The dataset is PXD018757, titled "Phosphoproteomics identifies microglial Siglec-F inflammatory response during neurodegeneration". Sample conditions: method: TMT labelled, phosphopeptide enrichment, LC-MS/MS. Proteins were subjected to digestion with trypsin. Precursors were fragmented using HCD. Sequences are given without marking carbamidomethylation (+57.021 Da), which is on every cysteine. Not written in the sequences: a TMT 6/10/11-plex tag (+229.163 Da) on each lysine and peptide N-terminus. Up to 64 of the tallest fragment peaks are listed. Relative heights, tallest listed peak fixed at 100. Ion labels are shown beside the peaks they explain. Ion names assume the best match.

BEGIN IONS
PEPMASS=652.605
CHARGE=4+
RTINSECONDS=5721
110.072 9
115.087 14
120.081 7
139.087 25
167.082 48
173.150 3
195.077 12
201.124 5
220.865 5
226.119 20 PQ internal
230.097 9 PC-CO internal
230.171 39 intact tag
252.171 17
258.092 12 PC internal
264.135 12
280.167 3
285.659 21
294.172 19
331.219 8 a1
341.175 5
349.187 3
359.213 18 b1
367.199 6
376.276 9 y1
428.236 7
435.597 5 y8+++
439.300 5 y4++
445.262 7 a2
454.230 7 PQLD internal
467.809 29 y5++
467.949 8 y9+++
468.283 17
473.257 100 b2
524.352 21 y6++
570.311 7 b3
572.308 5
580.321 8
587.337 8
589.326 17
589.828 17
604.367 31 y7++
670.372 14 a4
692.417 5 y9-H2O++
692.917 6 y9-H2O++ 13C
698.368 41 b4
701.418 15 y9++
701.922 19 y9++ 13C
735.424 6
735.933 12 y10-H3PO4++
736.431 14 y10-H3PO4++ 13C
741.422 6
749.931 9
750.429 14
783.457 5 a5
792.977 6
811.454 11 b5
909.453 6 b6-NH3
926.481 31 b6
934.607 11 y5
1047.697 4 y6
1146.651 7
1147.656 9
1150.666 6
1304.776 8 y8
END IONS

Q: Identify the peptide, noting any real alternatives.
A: ENPQLDIS[Phospho]PPCLGGSKK (confidence 99%)

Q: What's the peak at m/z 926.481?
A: That peak, m/z 926.481, is b6: the first 6 residues (ENPQLD), charge 1+.

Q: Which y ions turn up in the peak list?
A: y1, y4, y5, y6, y7, y8 and y9.

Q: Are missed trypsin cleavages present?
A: Missed after K16; count 1.